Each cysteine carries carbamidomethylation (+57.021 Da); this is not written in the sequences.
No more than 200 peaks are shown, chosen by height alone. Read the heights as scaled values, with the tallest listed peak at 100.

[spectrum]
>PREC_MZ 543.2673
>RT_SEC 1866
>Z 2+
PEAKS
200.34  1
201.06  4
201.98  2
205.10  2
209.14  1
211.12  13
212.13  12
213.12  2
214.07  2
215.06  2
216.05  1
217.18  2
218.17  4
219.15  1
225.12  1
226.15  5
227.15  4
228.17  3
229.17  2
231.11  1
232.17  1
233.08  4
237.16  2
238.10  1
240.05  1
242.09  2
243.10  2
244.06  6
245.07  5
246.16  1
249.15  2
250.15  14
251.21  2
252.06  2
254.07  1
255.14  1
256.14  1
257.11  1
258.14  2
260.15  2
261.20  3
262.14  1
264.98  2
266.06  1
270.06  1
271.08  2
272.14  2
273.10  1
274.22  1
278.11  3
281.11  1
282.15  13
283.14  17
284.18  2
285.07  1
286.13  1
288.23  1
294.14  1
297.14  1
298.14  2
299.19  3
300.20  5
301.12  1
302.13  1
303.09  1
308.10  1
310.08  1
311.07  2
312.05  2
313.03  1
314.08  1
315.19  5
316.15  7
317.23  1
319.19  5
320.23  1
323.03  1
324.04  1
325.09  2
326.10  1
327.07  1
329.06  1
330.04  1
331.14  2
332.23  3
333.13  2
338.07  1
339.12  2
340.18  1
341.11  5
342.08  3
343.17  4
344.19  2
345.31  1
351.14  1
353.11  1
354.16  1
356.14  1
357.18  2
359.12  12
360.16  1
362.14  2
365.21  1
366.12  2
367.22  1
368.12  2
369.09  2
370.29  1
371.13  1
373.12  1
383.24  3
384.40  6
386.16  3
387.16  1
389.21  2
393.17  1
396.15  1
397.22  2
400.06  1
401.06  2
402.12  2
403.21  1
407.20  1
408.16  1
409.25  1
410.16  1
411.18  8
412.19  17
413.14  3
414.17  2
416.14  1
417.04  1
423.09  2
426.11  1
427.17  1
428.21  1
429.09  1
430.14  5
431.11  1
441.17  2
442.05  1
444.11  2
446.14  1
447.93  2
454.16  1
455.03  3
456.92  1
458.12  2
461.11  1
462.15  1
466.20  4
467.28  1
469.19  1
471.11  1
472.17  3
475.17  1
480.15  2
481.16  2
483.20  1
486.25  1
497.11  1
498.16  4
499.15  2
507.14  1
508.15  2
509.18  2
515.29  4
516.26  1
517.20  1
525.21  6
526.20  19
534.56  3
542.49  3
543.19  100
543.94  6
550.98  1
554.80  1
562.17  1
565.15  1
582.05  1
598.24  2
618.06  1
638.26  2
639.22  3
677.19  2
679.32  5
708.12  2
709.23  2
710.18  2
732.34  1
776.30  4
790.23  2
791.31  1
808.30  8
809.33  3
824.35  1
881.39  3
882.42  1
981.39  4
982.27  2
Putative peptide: NYENVFTAK
Certainty: very strong
Close rivals: none in contention
Elemental formula: C49H72N12O16
Intensity explained: 11%
Protein: Cytochrome P450 (cypA, O08469)
Position in protein: 71-79
Taxon: Bacillus subtilis
Annotation:
- y2, 218.17
- a2, 250.15
- b2-18, 260.15
- b2, 278.11
- y5^2, 283.14
- y3, 319.19
- b3, 407.20
- y4, 466.20
- y4+i, 467.28
- y6, 679.32
- y7, 808.30
- y7+i, 809.33

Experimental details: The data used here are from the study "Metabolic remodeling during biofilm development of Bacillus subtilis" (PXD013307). Source species: Bacillus subtilis subsp. subtilis NCIB 3610 = ATCC 6051 = DSM 10. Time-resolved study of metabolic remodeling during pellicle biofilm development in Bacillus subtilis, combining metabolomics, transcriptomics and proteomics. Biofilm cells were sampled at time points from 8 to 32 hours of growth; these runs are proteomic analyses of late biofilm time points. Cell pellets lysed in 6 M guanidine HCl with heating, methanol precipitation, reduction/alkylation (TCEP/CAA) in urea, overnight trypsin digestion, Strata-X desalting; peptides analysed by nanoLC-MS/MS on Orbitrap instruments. Experimental condition: strain: NCIB 3610; material: pellicle biofilm cells; time: 28 h. Protein digestion was performed with trypsin. Which fragmentation method? HCD. Fragment m/z values are accurate only to about 0.5.